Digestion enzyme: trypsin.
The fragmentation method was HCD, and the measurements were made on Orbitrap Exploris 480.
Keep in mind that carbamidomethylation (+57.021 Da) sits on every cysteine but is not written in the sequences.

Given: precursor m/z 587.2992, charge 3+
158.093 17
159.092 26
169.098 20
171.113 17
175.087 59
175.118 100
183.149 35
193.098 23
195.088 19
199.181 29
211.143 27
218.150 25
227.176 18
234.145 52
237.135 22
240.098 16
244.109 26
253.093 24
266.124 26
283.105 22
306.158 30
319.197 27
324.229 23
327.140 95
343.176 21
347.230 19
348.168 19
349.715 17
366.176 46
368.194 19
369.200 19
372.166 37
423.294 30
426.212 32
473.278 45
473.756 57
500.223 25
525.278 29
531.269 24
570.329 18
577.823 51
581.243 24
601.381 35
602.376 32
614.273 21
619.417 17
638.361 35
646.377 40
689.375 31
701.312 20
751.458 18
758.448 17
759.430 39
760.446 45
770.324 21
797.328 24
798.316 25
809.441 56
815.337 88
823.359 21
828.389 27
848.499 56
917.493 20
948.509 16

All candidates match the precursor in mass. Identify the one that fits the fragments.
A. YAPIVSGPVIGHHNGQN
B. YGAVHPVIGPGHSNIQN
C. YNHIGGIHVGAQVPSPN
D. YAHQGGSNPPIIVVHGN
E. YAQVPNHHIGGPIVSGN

YAHQGGSNPPIIVVHGN, choice D. Count the b and y ions that match: 0 for A, 0 for B, 0 for C, 12 for D and 0 for E.

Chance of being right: 99%
Annotation: 324.229 int. PII | 327.140 y3 | 372.166 b3 | 423.294 int. PIIV | 426.212 y4 | 473.278 y9++ | 500.223 b4 | 525.278 y5 | 614.273 b6 | 619.417 int. PPIIVV | 638.361 y6 | 701.312 b7 | 751.458 y7 | 797.328 b8-H2O | 798.316 b8-NH3 | 815.337 b8 | 848.499 y8